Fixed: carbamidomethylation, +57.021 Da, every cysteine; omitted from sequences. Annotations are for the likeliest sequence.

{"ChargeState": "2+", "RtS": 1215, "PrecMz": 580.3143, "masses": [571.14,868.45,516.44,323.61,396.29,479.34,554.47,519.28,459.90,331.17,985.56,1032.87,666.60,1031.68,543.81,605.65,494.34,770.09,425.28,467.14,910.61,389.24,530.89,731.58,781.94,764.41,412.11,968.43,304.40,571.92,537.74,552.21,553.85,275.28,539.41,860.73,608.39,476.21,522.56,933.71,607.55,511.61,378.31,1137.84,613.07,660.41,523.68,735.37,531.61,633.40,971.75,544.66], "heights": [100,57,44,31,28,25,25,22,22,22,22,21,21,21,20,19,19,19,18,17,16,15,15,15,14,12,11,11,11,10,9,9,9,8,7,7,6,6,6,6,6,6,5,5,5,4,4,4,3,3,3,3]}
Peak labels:
- 425.28: y3 +HIR
- 666.60: y5 +IQ
- 868.45: y7 +SD
- 1031.68: y8 +Y
- 516.44: y8^2
- 494.34: b4
- 607.55: b5 +I
- 304.40: b5^2
- 735.37: b6 +Q
- 985.56: b8 +HI
- 764.41: y6-NH3
- 275.28: b2-NH3
- 476.21: b4-H2O
- 968.43: b8-NH3
- 571.14: precursor-H2O^2
Call: KYSDIQHIR
Estimated confidence: 99%
Elemental formula: C51H82N16O15; Error: -0.4 ppm; Matched intensity: 43%; Observed mass: 1158.614 Da; Stretches of unproven order: S3-D4, H7-I8

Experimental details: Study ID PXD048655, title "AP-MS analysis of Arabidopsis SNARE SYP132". The specimen is from Arabidopsis thaliana. Proteins were digested with trypsin. MS2 spectra: CID, acquired on LTQ Orbitrap Elite. Fragment masses are of low resolution, good to about 0.5 m/z.